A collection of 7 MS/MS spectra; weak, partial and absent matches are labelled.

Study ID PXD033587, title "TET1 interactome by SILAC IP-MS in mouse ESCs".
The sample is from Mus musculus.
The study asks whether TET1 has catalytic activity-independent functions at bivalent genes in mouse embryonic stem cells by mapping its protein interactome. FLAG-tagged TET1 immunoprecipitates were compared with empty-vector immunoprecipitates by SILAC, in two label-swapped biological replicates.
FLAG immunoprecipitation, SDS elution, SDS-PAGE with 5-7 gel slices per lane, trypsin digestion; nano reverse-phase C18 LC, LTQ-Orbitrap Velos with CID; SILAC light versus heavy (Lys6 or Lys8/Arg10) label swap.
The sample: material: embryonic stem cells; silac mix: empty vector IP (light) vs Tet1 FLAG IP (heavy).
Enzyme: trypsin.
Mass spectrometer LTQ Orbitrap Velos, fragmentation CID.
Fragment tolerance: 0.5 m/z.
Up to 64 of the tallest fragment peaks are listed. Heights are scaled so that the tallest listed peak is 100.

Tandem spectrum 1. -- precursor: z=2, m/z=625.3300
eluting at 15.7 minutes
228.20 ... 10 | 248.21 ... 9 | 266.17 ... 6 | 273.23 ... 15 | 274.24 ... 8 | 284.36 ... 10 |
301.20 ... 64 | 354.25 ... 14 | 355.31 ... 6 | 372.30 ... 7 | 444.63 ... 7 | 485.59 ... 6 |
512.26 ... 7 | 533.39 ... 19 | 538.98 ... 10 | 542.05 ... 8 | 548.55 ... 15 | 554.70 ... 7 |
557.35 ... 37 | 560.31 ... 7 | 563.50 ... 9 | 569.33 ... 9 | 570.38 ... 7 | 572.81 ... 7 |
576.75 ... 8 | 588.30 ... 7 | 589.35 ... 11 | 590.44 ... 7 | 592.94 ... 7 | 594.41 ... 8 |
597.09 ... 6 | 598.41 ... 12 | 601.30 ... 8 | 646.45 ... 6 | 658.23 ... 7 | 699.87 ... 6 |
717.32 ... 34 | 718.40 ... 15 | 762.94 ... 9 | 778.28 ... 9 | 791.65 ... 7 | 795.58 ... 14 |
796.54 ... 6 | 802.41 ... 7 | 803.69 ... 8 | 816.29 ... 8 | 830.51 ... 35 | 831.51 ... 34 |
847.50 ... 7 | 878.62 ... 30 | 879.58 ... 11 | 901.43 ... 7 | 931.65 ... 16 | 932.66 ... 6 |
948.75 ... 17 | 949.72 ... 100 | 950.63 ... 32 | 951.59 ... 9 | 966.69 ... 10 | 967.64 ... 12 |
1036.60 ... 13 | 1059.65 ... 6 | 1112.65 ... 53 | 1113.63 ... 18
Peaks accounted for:
y2 284.36
y4 533.39
y6 791.65
y7 878.62
y8 949.72
y9 1112.65
b2 301.20
b3 372.30
b5 588.30
b6 717.32
b7 830.51
b8 966.69
y2-H2O 266.17
y8-H2O 931.65
b3-H2O 354.25
a2 273.23
a5 560.31
a7 802.41
b6 isotope 718.40
y7 isotope 879.58
y8 isotope 950.63
y9 isotope 1113.63
Sequence: HYASEEIK(+8)EK(+8)
Certainty: firm, 99%
Explained intensity: 56%
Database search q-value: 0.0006
Organism: Mus musculus
Precursor neutral mass: 1248.645 Da

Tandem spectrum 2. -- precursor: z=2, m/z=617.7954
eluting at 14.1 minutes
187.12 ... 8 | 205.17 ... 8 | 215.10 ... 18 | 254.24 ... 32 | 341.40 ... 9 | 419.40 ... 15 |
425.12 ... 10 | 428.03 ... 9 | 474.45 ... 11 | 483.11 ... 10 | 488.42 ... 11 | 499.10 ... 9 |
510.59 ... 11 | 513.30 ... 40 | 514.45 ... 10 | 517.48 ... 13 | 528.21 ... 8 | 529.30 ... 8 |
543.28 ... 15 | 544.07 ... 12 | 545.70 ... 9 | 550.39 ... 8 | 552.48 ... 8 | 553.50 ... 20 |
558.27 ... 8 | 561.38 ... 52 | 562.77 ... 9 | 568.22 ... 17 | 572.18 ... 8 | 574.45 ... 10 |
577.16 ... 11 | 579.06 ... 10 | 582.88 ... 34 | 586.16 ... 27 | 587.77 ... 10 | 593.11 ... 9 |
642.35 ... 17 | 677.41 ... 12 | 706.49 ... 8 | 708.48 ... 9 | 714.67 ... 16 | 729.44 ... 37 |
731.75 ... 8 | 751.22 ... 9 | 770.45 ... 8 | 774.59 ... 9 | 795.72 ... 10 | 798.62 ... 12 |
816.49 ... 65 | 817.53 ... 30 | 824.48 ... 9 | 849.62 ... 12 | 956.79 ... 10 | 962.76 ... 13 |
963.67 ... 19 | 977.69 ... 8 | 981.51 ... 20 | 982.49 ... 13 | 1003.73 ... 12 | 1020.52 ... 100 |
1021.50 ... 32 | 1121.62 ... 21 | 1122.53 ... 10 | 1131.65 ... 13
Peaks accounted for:
y2 254.24
y5 513.30
y6 642.35
y7 729.44
y8 816.49
y10 1020.52
y11 1121.62
y11++ 561.38
b2 215.10
b4 419.40
b10 981.51
y5 isotope 514.45
y8 isotope 817.53
b10 isotope 982.49
y10 isotope 1021.50
y11 isotope 1122.53
Sequence: ITGM(ox)SSEGSDVK(+8)
Certainty: firm, 99%
Explained intensity: 48%
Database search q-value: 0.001
Organism: Mus musculus
Precursor neutral mass: 1233.576 Da

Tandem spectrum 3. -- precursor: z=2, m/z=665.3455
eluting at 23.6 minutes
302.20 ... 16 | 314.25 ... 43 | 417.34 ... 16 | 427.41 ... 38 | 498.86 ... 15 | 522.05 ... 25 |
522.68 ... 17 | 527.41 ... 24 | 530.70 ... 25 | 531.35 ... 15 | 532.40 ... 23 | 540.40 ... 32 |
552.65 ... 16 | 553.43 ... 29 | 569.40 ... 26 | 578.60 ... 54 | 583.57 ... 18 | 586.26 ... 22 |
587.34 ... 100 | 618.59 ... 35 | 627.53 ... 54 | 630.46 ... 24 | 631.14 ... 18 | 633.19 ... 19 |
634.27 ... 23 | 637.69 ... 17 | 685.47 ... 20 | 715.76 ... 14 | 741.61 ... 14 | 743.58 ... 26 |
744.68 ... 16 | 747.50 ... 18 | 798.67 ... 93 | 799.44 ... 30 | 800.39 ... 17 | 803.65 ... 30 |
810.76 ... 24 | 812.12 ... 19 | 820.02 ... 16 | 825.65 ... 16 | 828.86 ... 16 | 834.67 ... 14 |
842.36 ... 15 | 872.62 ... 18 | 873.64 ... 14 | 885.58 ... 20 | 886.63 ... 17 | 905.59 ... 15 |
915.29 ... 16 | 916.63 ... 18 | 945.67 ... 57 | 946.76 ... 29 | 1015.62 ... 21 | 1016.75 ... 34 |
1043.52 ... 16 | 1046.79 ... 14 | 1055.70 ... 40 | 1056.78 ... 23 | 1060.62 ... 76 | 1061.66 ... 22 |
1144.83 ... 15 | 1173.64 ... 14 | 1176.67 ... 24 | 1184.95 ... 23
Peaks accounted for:
y2 314.25
y3 427.41
y4 540.40
y5 627.53
y6 741.61
y7 798.67
y8 945.67
y9 1060.62
y10 1173.64
y10++ 587.34
b5 532.40
b10 1016.75
b7-H2O 685.47
b9-H2O 885.58
y8 isotope 946.76
y9 isotope 1061.66
Sequence: GVIDM(ox)GNSLIER(+10)
Certainty: firm, 99%
Explained intensity: 40%
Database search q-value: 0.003
Organism: Mus musculus
Precursor neutral mass: 1328.676 Da

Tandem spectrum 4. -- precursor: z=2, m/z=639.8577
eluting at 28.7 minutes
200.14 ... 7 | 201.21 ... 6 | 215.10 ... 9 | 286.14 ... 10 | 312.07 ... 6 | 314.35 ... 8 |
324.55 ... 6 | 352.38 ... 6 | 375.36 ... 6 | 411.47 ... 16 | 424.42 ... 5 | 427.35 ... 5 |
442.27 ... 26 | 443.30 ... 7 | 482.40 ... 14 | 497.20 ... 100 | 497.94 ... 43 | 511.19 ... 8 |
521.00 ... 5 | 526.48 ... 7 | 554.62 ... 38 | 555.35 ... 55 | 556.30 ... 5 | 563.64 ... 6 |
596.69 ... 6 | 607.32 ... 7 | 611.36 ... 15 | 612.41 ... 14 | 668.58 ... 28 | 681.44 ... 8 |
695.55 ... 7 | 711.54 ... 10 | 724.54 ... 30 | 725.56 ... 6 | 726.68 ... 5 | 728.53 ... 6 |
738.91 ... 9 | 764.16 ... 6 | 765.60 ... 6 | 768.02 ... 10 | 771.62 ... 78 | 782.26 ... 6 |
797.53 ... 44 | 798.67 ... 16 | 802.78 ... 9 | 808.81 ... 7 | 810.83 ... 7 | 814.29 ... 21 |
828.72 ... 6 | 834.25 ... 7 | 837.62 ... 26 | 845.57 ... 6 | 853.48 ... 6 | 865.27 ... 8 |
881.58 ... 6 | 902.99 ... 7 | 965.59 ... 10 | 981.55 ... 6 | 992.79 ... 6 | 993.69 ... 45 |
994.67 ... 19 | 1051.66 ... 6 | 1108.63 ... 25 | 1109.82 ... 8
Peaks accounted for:
y2 314.35
y3 442.27
y4 555.35
y5 668.58
y6 797.53
y8 993.69
y8++ 497.20
y9 1108.63
y9++ 554.62
b3 286.14
b5 482.40
b6 611.36
b7 724.54
b8 837.62
b9 965.59
y3 isotope 443.30
y4 isotope 556.30
b7 isotope 725.56
y6 isotope 798.67
y8 isotope 994.67
y9 isotope 1109.82
Sequence: GLDPVEILQER(+10)
Certainty: firm, 99%
Explained intensity: 56%
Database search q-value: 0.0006
Precursor neutral mass: 1277.701 Da

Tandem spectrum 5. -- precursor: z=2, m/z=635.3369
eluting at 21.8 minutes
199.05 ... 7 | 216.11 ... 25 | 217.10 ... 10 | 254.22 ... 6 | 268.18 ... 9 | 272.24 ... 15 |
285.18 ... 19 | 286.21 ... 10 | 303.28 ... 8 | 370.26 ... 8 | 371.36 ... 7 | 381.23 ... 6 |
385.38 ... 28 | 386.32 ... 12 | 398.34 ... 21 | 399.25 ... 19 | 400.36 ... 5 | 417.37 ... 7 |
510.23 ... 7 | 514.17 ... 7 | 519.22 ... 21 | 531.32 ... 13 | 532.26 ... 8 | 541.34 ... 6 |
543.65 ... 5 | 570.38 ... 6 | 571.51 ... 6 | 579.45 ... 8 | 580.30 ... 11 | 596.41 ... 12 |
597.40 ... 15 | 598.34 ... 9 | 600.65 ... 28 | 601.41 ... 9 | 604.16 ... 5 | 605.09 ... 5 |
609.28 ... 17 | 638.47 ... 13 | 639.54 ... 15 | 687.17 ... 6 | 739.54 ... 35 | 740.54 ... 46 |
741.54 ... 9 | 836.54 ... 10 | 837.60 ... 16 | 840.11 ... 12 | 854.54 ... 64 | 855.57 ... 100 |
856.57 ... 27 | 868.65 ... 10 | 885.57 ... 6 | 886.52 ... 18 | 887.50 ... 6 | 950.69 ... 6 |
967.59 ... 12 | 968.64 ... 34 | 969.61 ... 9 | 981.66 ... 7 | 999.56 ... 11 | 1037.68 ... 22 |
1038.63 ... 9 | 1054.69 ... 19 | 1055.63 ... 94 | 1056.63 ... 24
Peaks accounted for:
y2 272.24
y3 385.38
y5 541.34
y6 638.47
y7 739.54
y7++ 370.26
y8 854.54
y9 967.59
y10 1054.69
b2 216.11
b3 303.28
b5 531.32
b9 885.57
y2-H2O 254.22
y8-H2O 836.54
y9-NH3 950.69
b2-NH3 199.05
b3-H2O 285.18
b4-H2O 398.34
b5-NH3 514.17
b10-NH3 981.66
Sequence: SQSIDTPGVISR(+10)
Certainty: firm, 99%
Explained intensity: 32%
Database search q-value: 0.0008
Organism: Mus musculus
Precursor neutral mass: 1268.659 Da

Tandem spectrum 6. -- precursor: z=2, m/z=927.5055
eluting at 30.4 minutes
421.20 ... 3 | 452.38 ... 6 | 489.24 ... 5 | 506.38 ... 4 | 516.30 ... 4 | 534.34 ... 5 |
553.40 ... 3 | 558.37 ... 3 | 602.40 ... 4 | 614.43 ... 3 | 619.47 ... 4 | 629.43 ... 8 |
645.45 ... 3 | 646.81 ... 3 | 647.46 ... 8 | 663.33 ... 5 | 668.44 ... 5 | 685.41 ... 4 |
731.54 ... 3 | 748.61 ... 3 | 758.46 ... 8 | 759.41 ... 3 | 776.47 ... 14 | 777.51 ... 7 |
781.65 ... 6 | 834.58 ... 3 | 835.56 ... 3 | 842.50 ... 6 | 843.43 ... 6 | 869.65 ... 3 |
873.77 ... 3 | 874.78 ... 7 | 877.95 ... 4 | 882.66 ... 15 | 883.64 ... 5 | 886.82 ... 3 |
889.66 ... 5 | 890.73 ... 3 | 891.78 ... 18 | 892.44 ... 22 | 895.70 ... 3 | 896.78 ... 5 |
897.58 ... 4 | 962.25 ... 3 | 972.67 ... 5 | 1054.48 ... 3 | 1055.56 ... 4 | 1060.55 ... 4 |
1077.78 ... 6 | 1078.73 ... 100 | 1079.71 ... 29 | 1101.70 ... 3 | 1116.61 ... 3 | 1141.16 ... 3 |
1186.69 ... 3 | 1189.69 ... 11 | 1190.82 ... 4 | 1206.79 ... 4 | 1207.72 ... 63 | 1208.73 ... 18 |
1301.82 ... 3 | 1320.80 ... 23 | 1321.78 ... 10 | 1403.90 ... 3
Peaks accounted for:
y4 452.38
y5 553.40
y6 668.44
y7 781.65
y8 882.66
y10 1078.73
y11 1207.72
y12 1320.80
b4 421.20
b5 534.34
b6 647.46
b7 776.47
b9 972.67
b11 1186.69
b12 1301.82
y11-H2O 1189.69
b5-H2O 516.30
b6-H2O 629.43
b7-H2O 758.46
b10-H2O 1055.56
a5 506.38
a6 619.47
b7-H2O isotope 759.41
b7 isotope 777.51
y8 isotope 883.64
y10 isotope 1079.71
y11-H2O isotope 1190.82
y11 isotope 1208.73
y12 isotope 1321.78
Sequence: FASDLIEPVTLDTPLSK(+8)
Certainty: firm, 99%
Explained intensity: 70%
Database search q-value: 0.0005
Organism: Mus musculus
Precursor neutral mass: 1852.996 Da

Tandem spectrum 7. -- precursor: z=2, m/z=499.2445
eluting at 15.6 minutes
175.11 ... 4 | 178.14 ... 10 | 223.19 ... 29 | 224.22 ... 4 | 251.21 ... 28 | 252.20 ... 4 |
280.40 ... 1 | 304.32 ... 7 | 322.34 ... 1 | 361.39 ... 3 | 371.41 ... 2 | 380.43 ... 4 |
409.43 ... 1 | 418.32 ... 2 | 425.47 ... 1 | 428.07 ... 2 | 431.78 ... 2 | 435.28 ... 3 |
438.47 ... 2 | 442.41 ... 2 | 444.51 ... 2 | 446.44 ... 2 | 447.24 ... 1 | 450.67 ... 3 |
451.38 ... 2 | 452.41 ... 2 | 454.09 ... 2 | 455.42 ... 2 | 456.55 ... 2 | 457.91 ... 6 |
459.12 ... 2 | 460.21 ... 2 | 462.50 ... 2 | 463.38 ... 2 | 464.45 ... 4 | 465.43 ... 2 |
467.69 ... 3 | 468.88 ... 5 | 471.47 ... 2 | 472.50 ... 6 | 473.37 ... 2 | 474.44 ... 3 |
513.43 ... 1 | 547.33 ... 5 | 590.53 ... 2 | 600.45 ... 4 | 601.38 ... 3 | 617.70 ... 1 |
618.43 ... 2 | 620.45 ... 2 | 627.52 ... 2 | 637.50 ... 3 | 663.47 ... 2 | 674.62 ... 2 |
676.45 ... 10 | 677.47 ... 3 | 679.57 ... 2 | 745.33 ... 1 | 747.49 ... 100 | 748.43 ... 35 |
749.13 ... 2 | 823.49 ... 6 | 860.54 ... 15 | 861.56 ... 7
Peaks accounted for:
y1 175.11
y3 361.39
y4 547.33
y5 676.45
y6 747.49
y7 860.54
b2 251.21
b4 451.38
b5 637.50
b7 823.49
b3-H2O 304.32
a2 223.19
y5 isotope 677.47
y6 isotope 748.43
y7 isotope 861.56
Sequence: HIAEE(cam)ADR
Certainty: tentative, 60%
Other candidates: HIAEEAD(cam)R [speculative, 10%]
These differ only in where the modification sits.
Precursor neutral mass: 996.474 Da